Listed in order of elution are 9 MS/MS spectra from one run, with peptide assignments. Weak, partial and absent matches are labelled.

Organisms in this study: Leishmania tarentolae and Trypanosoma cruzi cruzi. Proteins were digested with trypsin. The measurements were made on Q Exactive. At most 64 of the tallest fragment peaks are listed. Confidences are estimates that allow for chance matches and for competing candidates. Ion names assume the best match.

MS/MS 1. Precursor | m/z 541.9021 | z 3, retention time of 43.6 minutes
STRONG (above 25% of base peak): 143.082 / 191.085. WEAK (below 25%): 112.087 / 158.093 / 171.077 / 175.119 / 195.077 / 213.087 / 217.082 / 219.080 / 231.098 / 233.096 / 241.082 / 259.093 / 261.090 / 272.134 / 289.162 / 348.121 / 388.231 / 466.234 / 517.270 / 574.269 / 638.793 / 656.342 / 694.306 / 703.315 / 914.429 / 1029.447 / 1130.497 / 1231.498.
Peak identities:
112.087	R-NH3 immonium
158.093	y1-NH3
175.119	y1
191.085	a2
213.087	ET-H2O internal
217.082	TD internal
219.080	b2
231.098	ET internal
233.096	ME-CO internal
241.082	EE-H2O internal
259.093	EE internal
261.090	ME internal
272.134	y2-NH3
289.162	y2
348.121	b3
388.231	y3
466.234	y7^2+
517.270	y4
574.269	y9^2+
638.793	y10^2+
656.342	y5-NH3
694.306	y11-H2O^2+
703.315	y11^2+
914.429	y7-NH3
What it could be:
#1 SMEETDEEREVNR	99%

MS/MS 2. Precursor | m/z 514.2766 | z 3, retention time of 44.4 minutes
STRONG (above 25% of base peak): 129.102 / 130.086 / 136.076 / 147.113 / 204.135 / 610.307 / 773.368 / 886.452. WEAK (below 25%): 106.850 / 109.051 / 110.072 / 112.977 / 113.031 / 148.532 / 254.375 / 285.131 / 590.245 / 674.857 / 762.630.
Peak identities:
110.072	H immonium
129.102	b2^2+
130.086	y1-NH3
136.076	Y immonium
147.113	y1
610.307	y6
773.368	y7
886.452	y8
What it could be:
#1 KKFHNLYSSTSTK	90%

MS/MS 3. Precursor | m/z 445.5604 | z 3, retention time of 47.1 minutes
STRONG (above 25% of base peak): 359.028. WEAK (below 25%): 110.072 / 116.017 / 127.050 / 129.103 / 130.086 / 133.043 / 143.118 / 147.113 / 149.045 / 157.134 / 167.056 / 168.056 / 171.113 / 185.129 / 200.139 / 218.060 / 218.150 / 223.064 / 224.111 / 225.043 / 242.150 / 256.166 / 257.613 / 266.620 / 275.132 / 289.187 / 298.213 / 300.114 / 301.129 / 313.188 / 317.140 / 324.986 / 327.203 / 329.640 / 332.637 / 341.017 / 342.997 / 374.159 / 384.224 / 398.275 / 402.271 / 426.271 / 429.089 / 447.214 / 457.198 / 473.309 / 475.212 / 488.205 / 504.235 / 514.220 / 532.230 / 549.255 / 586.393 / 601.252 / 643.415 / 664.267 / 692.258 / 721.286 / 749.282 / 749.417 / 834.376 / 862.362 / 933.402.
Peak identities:
129.103	y1-H2O
130.086	y1-NH3
133.043	a1
147.113	y1
200.139	y2-H2O
218.150	y2
242.150	GLA internal
256.166	ALA internal
257.613	b5-H2O^2+
266.620	b5^2+
289.187	y3
298.213	LAL internal
300.114	b2-NH3
317.140	b2
327.203	ALAA internal
374.159	b3
402.271	y4
447.214	a4
457.198	b4-H2O
473.309	y5
475.212	b4
504.235	a5
514.220	b5-H2O
532.230	b5
586.393	y6
643.415	y7
664.267	a6
692.258	b6
721.286	a7
749.282	b7
834.376	a8
862.362	b8
933.402	b9
What it could be:
#1 C(cam)RGTGC(cam)GLALAAK	99%

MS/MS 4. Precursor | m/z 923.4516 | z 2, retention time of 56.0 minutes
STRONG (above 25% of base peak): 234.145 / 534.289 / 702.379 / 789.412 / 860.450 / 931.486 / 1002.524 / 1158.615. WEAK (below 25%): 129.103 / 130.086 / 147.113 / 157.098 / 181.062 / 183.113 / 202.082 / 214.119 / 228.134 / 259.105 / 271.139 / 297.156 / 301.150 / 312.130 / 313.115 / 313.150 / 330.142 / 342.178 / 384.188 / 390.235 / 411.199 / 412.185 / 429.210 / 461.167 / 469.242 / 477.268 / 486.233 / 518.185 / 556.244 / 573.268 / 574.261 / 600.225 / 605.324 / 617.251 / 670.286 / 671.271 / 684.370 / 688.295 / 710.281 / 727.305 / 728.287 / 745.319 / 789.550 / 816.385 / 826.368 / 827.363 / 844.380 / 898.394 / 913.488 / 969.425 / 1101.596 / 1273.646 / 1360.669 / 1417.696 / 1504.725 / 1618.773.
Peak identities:
129.103	y1-H2O
130.086	y1-NH3
147.113	y1
157.098	GV internal
202.082	NS internal
214.119	VN internal
228.134	b3
234.145	y2
259.105	NSG internal
271.139	GVN internal
301.150	VNS internal
313.150	SPAG internal
342.178	b4
390.235	y4
411.199	b5-H2O
412.185	b5-NH3
429.210	b5
469.242	PAGSGV internal
477.268	y5
486.233	b6
534.289	y6
573.268	b7
605.324	y7
670.286	b8-H2O
671.271	b8-NH3
684.370	y8-H2O
688.295	b8
702.379	y8
727.305	b9-H2O
728.287	b9-NH3
745.319	b9
789.412	y9
816.385	a10
826.368	b10-H2O
827.363	b10-NH3
844.380	b10
860.450	y10
898.394	b11-NH3
931.486	y11
969.425	b12-NH3
1002.524	y12
1101.596	y13
1158.615	y14
1273.646	y15
1360.669	y16
1417.696	y17
1504.725	y18
1618.773	y19
What it could be:
#1 AGVNSGSDGVAAASPAGSGVSK	99%

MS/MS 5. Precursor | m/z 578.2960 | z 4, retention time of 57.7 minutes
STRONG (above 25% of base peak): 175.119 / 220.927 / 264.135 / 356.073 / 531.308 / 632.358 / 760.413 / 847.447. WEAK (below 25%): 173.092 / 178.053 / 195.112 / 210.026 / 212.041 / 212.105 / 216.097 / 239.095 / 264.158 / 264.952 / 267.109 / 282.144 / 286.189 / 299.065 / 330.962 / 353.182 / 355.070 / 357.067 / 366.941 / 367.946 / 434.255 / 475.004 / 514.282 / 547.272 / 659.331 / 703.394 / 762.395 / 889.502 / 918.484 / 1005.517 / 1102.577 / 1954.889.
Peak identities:
173.092	AT internal
175.119	y1
195.112	PP internal
216.097	ASG internal
264.135	PPS-H2O internal
282.144	PPS internal
286.189	y2-NH3
353.182	PPSA internal
434.255	y3
514.282	y4-NH3
531.308	y4
547.272	b10-H2O^2+
632.358	y5
703.394	y6
760.413	y7
847.447	y8
918.484	y9
1005.517	y10
1102.577	y11
What it could be:
#1 RPRLDDEGATPPSASGATPMKR	90%

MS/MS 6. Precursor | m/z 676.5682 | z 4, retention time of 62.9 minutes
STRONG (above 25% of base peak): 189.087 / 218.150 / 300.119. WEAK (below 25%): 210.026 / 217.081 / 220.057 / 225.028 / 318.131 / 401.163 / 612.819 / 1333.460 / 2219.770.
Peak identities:
189.087	b2
217.081	SE internal
218.150	y2
300.119	b3-H2O
318.131	b3
401.163	b4-H2O
612.819	y10^2+
What it could be:
#1 TSETGSSGVERESGDDRPKESFFAK	60%

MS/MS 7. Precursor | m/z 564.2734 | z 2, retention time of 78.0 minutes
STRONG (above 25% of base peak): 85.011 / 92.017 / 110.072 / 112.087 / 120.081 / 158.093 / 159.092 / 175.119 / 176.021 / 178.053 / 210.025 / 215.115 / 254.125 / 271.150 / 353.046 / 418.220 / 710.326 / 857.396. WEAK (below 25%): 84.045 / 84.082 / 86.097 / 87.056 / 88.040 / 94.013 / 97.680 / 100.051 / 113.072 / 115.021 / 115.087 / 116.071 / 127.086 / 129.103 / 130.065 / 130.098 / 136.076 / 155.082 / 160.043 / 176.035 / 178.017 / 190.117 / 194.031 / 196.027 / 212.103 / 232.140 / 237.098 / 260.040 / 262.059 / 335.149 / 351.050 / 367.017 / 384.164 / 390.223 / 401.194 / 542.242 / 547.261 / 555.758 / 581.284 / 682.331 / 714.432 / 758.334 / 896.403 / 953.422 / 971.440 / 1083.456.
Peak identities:
84.045	E-H2O immonium
87.056	a1
112.087	R-NH3 immonium
120.081	F immonium
136.076	Y immonium
158.093	y1-NH3
159.092	W immonium
175.119	y1
215.115	y2-NH3
232.140	y2
254.125	b2-NH3
271.150	b2
390.223	a3
401.194	b3-NH3
418.220	b3
547.261	y4
555.758	precursor-NH3^2+
581.284	b4
682.331	a5
710.326	b5
857.396	y6
896.403	b6
953.422	b7
What it could be:
#1 NRFYEWGR	99%

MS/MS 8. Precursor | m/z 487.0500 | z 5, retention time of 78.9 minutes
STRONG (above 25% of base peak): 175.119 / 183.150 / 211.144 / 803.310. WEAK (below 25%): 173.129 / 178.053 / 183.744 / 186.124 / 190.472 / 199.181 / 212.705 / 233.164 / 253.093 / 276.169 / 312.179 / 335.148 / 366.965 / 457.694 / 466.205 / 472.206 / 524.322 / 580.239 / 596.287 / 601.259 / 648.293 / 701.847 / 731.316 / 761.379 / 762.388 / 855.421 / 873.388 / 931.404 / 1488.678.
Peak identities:
175.119	y1
335.148	y2
457.694	y7-NH3^2+
466.205	y7^2+
472.206	y3
596.287	y9^2+
601.259	y4
803.310	y6
931.404	y7
What it could be:
#1 SAQGYKPIANPILFKSDEHC(cam)R	90%

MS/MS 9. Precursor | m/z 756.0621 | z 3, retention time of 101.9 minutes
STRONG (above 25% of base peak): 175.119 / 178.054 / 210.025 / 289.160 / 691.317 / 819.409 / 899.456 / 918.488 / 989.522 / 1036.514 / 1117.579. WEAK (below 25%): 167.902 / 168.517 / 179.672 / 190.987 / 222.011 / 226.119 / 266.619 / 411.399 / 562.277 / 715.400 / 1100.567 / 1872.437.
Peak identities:
175.119	y1
289.160	y3
562.277	y5
691.317	y6
819.409	y7
899.456	b8
918.488	y8
989.522	y9
1036.514	b9
1100.567	y10-NH3
1117.579	y10
What it could be:
#1 TADNRIIDHIQAVKEC(cam)IGGR	99%